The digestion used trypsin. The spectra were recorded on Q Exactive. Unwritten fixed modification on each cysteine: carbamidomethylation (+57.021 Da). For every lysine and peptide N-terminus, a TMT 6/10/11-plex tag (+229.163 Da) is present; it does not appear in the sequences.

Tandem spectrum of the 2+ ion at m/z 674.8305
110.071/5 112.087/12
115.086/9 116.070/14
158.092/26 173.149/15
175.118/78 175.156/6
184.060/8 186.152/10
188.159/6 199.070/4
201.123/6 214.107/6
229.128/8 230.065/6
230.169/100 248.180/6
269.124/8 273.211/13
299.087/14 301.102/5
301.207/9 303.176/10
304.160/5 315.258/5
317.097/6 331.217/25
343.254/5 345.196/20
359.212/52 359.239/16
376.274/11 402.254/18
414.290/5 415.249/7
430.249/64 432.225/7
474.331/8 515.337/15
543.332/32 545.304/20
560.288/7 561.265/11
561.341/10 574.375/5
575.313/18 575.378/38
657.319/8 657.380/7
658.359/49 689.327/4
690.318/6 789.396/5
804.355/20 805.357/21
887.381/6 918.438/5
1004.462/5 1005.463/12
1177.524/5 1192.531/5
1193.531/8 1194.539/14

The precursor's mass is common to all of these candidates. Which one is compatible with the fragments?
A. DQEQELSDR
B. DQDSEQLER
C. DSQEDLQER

C = DSQEDLQER. Matches among the b and y ions: 3 for A, 6 for B and 9 for C.

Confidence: 0.99
Fragment annotation: y1 175.12 | y2 304.16 | y4 545.30 | y8 1004.46 | b1 345.20 | b2 432.23 | b3 560.29 | b4 689.33 | b5 804.36 | y1-NH3 158.09 | R-NH3 immonium 112.09 | intact tag 230.17